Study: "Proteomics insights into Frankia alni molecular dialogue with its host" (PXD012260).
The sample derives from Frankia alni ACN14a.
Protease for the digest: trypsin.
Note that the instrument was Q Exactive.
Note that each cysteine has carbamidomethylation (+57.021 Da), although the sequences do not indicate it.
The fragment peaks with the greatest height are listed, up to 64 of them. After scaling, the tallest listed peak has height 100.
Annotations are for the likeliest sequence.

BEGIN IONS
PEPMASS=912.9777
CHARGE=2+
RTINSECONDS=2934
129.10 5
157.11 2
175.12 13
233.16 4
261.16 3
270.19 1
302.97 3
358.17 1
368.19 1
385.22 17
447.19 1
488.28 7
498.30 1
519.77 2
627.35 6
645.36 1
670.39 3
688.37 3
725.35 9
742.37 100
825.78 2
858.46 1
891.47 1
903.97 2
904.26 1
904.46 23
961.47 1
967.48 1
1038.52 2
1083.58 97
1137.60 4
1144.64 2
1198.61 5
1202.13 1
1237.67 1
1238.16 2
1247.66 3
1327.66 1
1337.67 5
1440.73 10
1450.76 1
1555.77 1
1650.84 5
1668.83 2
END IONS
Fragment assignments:
m/z 157.11: y1-H2O
m/z 175.12: y1
m/z 270.19: b2
m/z 358.17: y3-NH3
m/z 368.19: b3-NH3
m/z 385.22: b3
m/z 488.28: y4
m/z 498.30: b4
m/z 519.77: b9 2+
m/z 627.35: b5
m/z 688.37: y6
m/z 725.35: b6-NH3
m/z 742.37: b6
m/z 858.46: y8
m/z 903.97: prec-H2O 2+
m/z 904.46: prec-NH3 2+
m/z 967.48: b8
m/z 1038.52: b9
m/z 1083.58: y10
m/z 1137.60: b10
m/z 1198.61: y11
m/z 1327.66: y12
m/z 1337.67: b12
m/z 1440.73: y13
m/z 1450.76: b13
m/z 1555.77: y14
m/z 1650.84: b15
m/z 1668.83: y15
Assignment: RIDIEDPQAVAELAER
Reliability: firm, 99%
Modifications: none
Formula: C77H129N23O28
Monoisotopic mass: 1823.9377 Da
Precursor mass error: +1.7 ppm
Share of listed intensity explained: 90%
Cleavages seen: 12 of 15
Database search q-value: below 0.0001
Source protein: Cytidylate kinase (cmk, Q0RNI6)
Species: Frankia alni